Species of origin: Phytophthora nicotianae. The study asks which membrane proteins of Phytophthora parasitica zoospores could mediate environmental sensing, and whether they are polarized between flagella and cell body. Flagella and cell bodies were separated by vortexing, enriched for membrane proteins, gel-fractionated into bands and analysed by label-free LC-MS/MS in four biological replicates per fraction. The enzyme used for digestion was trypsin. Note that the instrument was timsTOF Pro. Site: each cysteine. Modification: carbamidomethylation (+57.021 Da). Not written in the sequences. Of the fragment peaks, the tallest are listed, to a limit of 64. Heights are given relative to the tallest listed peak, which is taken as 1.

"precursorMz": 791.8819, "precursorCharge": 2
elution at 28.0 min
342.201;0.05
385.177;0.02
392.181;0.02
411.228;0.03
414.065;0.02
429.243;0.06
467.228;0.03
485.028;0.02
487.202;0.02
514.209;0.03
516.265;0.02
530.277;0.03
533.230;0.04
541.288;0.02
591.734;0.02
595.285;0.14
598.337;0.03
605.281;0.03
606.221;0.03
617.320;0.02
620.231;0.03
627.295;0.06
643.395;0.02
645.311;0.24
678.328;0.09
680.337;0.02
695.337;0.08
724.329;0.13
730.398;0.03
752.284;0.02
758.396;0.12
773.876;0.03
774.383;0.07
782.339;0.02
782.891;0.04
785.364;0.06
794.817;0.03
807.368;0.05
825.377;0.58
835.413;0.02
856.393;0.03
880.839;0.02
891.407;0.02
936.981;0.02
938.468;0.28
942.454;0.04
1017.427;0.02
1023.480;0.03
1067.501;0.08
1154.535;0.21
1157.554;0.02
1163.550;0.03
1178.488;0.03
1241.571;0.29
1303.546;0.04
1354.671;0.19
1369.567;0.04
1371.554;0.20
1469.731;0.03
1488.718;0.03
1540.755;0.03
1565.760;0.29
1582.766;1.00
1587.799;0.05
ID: IDISSEITEQEYR - near certain, 99%
Formula: C67H107N17O27
Monoisotopic mass: 1581.7522 Da
Share of listed intensity explained: 62%
Bonds covered: 8 of 12
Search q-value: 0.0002
Neutral mass: 1581.749 Da
Order not shown by the fragments: I1-I3, E11-R13
Labelled peaks: 467.228 [y3]; 595.285 [y4]; 724.329 [y5]; 825.377 [y6]; 938.468 [y7]; 1067.501 [y8]; 1154.535 [y9]; 1241.571 [y10]; 342.201 [b3]; 516.265 [b5]; 645.311 [b6]; 758.396 [b7]; 807.368 [y6-H2O]; 411.228 [b4-H2O]; 627.295 [b6-H2O]; 617.320 [a6]; 730.398 [a7]; 1582.766 [precursor]